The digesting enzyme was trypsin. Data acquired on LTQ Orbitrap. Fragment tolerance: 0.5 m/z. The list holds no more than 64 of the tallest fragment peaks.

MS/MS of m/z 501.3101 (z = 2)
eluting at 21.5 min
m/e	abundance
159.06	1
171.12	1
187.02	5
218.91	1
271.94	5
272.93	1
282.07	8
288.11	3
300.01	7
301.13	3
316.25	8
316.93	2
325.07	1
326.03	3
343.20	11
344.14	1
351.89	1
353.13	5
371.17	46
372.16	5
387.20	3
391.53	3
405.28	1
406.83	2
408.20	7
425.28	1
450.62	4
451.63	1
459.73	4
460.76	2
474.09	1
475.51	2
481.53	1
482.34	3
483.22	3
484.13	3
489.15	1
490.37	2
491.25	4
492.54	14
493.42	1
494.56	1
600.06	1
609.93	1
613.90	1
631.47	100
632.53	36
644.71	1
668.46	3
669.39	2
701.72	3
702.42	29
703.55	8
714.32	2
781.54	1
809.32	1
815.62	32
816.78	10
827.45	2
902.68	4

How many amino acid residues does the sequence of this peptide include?
Residues: 9.

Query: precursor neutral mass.
Mass (neutral) 1000.606 Da, computed as (m/z − 1.00728) × 2.

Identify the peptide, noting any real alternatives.
1. VSLAPFVLR, probability 0.99

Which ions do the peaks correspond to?
187.02: b2
282.07: b3-H2O
288.11: y2
300.01: b3
316.25: y5^2
353.13: b4-H2O
371.17: b4
372.16: b4 isotope
387.20: y3
408.20: y7^2
492.54: p-H2O^2
631.47: y5
632.53: y5 isotope
702.42: y6
703.55: y6 isotope
714.32: b7
815.62: y7
816.78: y7 isotope
902.68: y8

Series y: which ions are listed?
y2, y3, y5, y6, y7 and y8.

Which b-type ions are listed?
b2, b3, b4 and b7.